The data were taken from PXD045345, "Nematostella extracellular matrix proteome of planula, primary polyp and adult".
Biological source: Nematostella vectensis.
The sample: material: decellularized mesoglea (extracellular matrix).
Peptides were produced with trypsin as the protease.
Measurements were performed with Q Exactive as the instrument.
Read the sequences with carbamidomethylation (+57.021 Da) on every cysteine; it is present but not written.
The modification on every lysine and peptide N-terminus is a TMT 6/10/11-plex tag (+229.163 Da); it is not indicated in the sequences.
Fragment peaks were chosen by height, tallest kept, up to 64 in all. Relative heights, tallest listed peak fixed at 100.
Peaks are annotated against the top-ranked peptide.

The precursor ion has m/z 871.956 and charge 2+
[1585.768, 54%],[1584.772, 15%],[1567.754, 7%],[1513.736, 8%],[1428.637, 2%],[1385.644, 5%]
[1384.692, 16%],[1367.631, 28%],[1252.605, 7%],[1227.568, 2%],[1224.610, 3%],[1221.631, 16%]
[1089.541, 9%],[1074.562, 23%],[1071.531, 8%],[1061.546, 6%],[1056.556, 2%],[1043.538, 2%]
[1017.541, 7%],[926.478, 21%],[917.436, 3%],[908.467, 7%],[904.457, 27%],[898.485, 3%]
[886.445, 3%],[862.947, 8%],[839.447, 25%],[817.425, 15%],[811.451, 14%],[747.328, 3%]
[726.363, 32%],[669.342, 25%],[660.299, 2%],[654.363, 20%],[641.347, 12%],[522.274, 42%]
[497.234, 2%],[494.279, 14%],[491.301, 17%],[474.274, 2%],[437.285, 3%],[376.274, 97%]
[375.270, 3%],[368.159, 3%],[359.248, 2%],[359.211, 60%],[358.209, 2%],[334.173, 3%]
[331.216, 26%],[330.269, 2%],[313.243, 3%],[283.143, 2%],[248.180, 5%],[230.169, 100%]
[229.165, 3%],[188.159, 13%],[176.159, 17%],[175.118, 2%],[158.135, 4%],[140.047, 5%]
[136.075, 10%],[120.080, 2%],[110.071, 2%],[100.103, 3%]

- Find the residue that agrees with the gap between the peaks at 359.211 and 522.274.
  The separation is 163.063, consistent with tyrosine (Y) at residue mass 163.063.

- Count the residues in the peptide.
  The peptide has 10 residues.

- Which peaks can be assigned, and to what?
  376.274	y1
491.301	y2
654.363	y3
817.425	y4
904.457	y5
1017.541	y6
1074.562	y7
1221.631	y8
1384.692	y9
359.211	b1
522.274	b2
669.342	b3
726.363	b4
839.447	b5
926.478	b6
1089.541	b7
1252.605	b8
1367.631	b9
359.248	y1-NH3
474.274	y2-NH3
886.445	y5-H2O
1056.556	y7-H2O
908.467	b6-H2O
1071.531	b7-H2O
331.216	a1
494.279	a2
641.347	a3
811.451	a5
898.485	a6
1061.546	a7
1224.610	a8
862.947	prec-H2O++
368.159	int. YFG
120.080	Imm-F
136.075	Imm-Y
230.169	tag ion

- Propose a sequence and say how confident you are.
  EYFGLSYYDK
Confidence: secure, 99%

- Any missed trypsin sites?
  The peptide contains none.

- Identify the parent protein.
  FERM, RhoGEF and pleckstrin domain-containing protein 2 (NEMVEDRAFT_v1g216385, A7SRN5), residues 62 to 71.